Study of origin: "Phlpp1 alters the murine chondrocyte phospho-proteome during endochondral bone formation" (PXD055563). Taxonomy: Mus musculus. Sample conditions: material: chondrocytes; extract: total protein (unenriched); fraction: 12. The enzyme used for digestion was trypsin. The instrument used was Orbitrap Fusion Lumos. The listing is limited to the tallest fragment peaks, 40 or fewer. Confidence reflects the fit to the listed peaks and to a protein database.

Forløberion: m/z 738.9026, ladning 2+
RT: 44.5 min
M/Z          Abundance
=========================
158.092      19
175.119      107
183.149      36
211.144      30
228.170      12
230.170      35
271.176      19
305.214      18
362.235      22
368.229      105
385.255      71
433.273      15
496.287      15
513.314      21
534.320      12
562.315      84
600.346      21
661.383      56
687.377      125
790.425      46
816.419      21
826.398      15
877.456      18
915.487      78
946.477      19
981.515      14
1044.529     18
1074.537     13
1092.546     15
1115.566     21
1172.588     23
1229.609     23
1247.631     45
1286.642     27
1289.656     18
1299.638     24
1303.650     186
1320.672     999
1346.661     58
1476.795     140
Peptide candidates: {"(tmtpro)-GAEVESSQPLR": 0.99}
Mods: a TMTpro tag on the N-terminus | Elemental formula: C56[13C]7H106N16[15N]2O22 | Theoretical neutral mass: 1475.7905 Da | Precursor error: +0.1 ppm | Share of listed intensity explained: 42% | Residues the ladder does not order: P9-L10
Peaks accounted for:
y1: 175.119
y3: 385.255
y4: 513.314
y5: 600.346
y6: 687.377
y7: 816.419
y8: 915.487
y9: 1044.529
y10: 1115.566
b1: 362.235
b2: 433.273
b3: 562.315
b4: 661.383
b5: 790.425
b6: 877.456
b8: 1092.546
y1-NH3: 158.092
y2-NH3: 271.176
y3-NH3: 368.229
y4-NH3: 496.287
b7-H2O: 946.477
b8-H2O: 1074.537
a3: 534.320
precursor: 1476.795
whole tag: 305.214